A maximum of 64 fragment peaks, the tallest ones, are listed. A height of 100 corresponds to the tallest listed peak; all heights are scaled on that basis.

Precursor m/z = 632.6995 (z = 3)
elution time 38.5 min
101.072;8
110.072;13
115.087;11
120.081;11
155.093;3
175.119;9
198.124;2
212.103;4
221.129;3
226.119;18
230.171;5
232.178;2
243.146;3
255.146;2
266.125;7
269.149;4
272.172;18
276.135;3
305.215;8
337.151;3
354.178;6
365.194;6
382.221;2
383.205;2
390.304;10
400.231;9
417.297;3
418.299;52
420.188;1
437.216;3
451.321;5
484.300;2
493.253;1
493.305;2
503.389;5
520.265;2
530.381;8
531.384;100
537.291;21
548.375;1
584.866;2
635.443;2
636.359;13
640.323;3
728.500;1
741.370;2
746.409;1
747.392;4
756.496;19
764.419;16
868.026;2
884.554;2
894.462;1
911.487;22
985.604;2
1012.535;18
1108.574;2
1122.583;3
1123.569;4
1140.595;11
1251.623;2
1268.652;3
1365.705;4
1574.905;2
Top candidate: [TMTpro]-LLPQQTFQVHQPR
Confidence: 0.99
PTMs: a TMTpro tag on the N-terminus; Chemical formula: C80[13C]7H139N23[15N]2O22; Theoretical neutral mass: 1895.0702 Da; Error: +3.4 ppm; Explained intensity: 85%; Protein: Parkin coregulated gene protein homolog (Pacrg, Q9DAK2); Position in protein: 7-19; Taxon: Mus musculus; Order not shown by the fragments: none
Peak identities: 175.119 (y1), 272.172 (y2), 400.231 (y3), 537.291 (y4), 269.149 (y4++), 636.359 (y5), 764.419 (y6), 911.487 (y7), 1012.535 (y8), 1140.595 (y9), 1268.652 (y10), 1365.705 (y11), 418.299 (b1), 531.384 (b2), 756.496 (b4), 884.554 (b5), 985.604 (b6), 255.146 (y2-NH3), 382.221 (y3-H2O), 383.205 (y3-NH3), 520.265 (y4-NH3), 747.392 (y6-NH3), 894.462 (y7-NH3), 1122.583 (y9-H2O), 1123.569 (y9-NH3), 1251.623 (y10-NH3), 390.304 (a1), 503.389 (a2), 728.500 (a4), 198.124 (PQ-CO internal), 226.119 (PQ internal), 266.125 (HQ internal), 276.135 (FQ internal), 354.178 (PQQ internal), 365.194 (QVH internal), 493.253 (QVHQ internal), 101.072 (Q immonium), 110.072 (H immonium), 120.081 (F immonium), 305.215 (intact tag)

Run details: The sample was taken from Mus musculus. Sample conditions: run type: fraction series; material: white adipose tissue; fraction: basic pH reverse phase fraction 40. The proteins had been digested by trypsin. Acquired on Q Exactive HF with HCD.